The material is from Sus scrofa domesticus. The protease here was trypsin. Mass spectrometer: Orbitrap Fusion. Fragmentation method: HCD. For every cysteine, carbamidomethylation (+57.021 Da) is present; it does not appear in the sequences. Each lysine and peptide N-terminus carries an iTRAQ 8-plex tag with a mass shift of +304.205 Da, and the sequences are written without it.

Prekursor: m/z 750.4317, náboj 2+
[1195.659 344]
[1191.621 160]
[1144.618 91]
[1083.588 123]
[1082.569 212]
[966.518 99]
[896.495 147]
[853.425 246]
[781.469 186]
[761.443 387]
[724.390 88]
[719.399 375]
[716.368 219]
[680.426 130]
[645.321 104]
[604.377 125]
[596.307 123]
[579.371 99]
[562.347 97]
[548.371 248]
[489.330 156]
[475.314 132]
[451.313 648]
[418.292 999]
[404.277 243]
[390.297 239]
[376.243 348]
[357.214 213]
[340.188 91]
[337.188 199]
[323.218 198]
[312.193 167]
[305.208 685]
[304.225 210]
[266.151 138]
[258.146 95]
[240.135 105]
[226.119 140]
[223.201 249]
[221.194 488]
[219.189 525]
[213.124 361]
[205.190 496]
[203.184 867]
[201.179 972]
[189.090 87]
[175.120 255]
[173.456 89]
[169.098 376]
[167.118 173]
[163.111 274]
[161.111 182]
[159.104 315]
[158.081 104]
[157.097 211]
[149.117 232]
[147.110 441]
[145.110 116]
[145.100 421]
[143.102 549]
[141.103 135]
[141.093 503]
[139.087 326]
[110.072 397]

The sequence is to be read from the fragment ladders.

The 2+ precursor ion, m/z 750.4317, has neutral mass 1498.849 Da.

The y series goes from the C-terminus, and its starting value is water plus a proton (19.018):
y1 451.313: +432.295 = K(+304.21)
y2 579.371: +128.058 = Q
y3 680.426: +101.055 = T
y4 781.469: +101.043 = T
y5 896.495: +115.026 = D
y6 1082.569: +186.074 = W
Between the last y ion and the whole peptide (MH+): 417.29 = L/I with the terminal +304.21

b series (read from the N-terminus; start 1.007, a proton):
b1 418.292: +417.285 = L/I with the terminal +304.21
b2 604.377: +186.085 = W
b3 719.399: +115.022 = D

Matched peptide: IWDTTQK. Calculated mass: 1498.861 Da. Telling L from I takes more than these masses.

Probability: 0.99
Peak annotations:
a1: 390.297
b1: 418.292
y1: 451.313
y2-17: 562.347
y2: 579.371
b2: 604.377
y3: 680.426
b3: 719.399
y4: 781.469
y5: 896.495
y6: 1082.569